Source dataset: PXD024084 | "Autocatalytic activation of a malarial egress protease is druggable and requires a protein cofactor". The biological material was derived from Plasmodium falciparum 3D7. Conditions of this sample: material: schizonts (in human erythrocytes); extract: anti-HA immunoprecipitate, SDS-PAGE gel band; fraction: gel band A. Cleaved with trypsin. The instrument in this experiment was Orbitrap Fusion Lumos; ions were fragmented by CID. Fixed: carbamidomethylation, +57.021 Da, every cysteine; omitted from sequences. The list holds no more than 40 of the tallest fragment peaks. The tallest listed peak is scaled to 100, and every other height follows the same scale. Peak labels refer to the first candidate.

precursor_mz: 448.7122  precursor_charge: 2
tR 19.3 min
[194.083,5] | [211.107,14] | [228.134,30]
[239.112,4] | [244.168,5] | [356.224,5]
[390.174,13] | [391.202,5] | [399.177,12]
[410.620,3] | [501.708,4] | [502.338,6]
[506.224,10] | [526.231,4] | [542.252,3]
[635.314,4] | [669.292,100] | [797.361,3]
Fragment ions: 211.107 is b2-NH3; 228.134 is b2; 244.168 is y2; 390.174 is y6-H2O^2+; 391.202 is b3; 399.177 is y6^2+; 506.224 is b4; 669.292 is y5; 797.361 is y6
Putative IDs:
1. VQYDM[+15.9949]PK (0.98)
Mods: oxidation on M5; Mass error: -1.2 ppm; Explained intensity: 84%; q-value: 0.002; Stretches of unproven order: P6-K7